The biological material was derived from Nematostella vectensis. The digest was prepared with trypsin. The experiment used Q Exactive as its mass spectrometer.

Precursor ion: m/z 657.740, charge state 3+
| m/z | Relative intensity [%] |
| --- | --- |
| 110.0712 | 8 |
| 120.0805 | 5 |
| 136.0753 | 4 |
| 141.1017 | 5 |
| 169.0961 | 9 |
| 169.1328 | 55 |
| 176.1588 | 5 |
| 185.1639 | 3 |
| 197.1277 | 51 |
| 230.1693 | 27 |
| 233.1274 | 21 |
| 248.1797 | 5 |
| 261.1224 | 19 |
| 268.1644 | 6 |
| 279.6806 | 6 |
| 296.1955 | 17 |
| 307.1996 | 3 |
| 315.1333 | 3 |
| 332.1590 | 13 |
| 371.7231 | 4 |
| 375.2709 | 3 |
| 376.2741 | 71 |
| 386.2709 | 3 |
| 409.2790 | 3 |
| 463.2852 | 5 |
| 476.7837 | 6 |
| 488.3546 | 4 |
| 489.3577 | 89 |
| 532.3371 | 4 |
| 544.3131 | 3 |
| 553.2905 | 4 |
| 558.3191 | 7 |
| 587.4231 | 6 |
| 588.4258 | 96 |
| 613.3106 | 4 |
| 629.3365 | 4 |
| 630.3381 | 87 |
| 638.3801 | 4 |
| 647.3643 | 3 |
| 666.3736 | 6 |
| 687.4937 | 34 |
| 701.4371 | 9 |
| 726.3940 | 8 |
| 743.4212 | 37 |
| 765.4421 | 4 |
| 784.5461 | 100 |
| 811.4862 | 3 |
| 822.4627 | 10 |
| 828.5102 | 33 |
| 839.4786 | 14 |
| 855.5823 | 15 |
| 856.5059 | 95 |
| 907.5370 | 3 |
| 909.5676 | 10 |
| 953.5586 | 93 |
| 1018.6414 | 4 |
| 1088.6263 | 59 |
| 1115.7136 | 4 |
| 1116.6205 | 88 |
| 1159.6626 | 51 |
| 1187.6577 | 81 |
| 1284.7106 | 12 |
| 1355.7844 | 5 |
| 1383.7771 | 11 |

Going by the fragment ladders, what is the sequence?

The neutral mass is 1970.198 Da for the 3+ precursor at m/z 657.740.

y ions, from the C-terminus, starting at water plus a proton (19.018):
y1 376.2741: +357.2563 = K(+229.16)
y2 489.3577: +113.0836 = L/I
y3 588.4258: +99.0681 = V
y4 687.4937: +99.0679 = V
y5 784.5461: +97.0524 = P
y6 855.5823: +71.0362 = A
y7 1018.6414: +163.0591 = Y
Step from the last y ion to MH+: 952.56 = a stretch that the mass alone does not identify

Start at 1.007 (a proton) and follow the b series from the N-terminus:
b1 386.2709: +385.2636 = R with the terminal +229.16
b3 630.3381: +244.0672 = possibly D + E (order not shown)
b4 743.4212: +113.0831 = L/I
b5 856.5059: +113.0847 = L/I
b6 953.5586: +97.0527 = P
b7 1116.6205: +163.0619 = Y
b8 1187.6577: +71.0372 = A
b9 1284.7106: +97.0529 = P
b10 1383.7771: +99.0665 = V
Subtract the last b ion from the whole peptide (MH+, less water): 569.42 = a stretch that the mass alone does not identify

Sequence with mass gaps: (+229.16)-R[244.0672 Da]LLPYAPVVLK(+229.16). Each L may be isoleucine.

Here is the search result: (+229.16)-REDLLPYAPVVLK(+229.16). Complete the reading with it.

The gap of 244.0672 is ED, calculated 244.070.
Its calculated mass is 1970.197 Da, and the precursor gives 1970.198.

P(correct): 99%
Fragment assignments: 136.0753 imm. Y; 141.1017 int(AP-CO); 169.0961 int(AP); 169.1328 int(PV-CO); 197.1277 int(PV); 230.1693 cleaved tag; 233.1274 int(PY-CO); 261.1224 int(PY); 268.1644 int(APV); 296.1955 int(PVV); 332.1590 int(PYA); 376.2741 y1; 386.2709 b1; 409.2790 int(PVVL); 489.3577 y2; 588.4258 y3; 613.3106 b3-NH3; 630.3381 b3; 687.4937 y4; 726.3940 b4-NH3; 743.4212 b4; 784.5461 y5; 828.5102 a5; 839.4786 b5-NH3; 855.5823 y6; 856.5059 b5; 953.5586 b6; 1018.6414 y7; 1088.6263 a7; 1116.6205 b7; 1159.6626 a8; 1187.6577 b8; 1284.7106 b9; 1355.7844 a10; 1383.7771 b10